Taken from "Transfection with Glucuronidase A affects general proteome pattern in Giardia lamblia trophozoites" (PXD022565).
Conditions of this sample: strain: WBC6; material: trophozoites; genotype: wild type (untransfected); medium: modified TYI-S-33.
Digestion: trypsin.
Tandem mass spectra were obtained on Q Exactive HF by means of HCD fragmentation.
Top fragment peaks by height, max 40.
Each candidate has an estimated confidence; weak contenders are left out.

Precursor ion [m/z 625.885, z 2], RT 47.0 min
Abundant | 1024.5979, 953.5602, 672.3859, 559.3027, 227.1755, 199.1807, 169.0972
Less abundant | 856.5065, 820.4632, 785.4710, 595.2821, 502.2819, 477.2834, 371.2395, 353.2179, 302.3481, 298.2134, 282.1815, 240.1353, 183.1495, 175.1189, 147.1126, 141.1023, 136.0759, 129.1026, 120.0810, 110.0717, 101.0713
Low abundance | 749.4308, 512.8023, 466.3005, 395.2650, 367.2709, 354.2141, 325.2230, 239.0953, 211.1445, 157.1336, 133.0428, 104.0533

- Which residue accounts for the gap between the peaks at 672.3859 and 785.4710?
  The match is leucine or isoleucine (L/I): gap 113.0851, residue mass 113.0841.

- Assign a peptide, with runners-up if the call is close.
  IIAPALIGMPVR (99%)

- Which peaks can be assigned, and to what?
  104.0533 [immonium M], 141.1023 [int AP-CO], 169.0972 [int AP], 175.1189 [y1], 199.1807 [a2], 227.1755 [b2], 240.1353 [int APA], 282.1815 [int IAP], 298.2134 [b3], 353.2179 [int IAPA], 354.2141 [y3-NH3], 367.2709 [a4], 371.2395 [y3], 395.2650 [b4], 466.3005 [b5], 477.2834 [y9++], 502.2819 [y4], 512.8023 [y10++], 559.3027 [y5], 672.3859 [y6], 785.4710 [y7], 856.5065 [y8], 953.5602 [y9], 1024.5979 [y10]

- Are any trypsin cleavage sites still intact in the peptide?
  No missed cleavages.

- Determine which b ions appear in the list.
  b2, b3, b4 and b5.